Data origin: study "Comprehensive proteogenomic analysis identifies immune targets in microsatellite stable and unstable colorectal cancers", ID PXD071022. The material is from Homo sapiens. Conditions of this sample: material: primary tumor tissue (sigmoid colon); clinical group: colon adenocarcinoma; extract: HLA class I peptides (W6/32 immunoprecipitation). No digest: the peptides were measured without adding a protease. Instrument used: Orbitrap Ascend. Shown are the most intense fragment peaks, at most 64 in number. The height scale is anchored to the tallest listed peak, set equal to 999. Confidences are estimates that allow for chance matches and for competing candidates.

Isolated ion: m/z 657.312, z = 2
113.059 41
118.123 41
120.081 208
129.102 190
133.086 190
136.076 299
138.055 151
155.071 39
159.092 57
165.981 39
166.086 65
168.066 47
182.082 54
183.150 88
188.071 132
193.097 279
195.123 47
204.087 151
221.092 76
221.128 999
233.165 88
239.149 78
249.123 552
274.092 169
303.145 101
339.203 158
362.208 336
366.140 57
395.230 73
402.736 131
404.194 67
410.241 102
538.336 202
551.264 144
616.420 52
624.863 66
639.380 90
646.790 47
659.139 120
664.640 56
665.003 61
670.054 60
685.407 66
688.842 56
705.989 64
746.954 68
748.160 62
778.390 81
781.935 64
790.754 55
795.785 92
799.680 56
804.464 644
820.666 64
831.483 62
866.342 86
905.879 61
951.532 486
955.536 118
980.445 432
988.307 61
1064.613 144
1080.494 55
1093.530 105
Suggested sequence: GYLSDNIFTHF
Reliability: very strong
Other contenders: n/a
Mods: none; Formula: C62H84N14O18; Calculated mass: 1312.6088 Da; Cleavages seen: 7 of 10; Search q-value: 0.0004; Protein match: Mitochondrial dicarboxylate carrier (SLC25A10, Q9UBX3); Protein positions: 193-203; Measured neutral mass: 1312.609 Da; Order taken from the database: G1-Y2, S4-D5, N6-I7
Matched peaks:
ion	m/z
imm. F	120.081
imm. Y	136.076
y1	166.086
a2	193.097
b2	221.092
y2	303.145
int(IFT)	362.208
y3	404.194
y4	551.264
y6	778.390
y8	980.445
y9	1093.530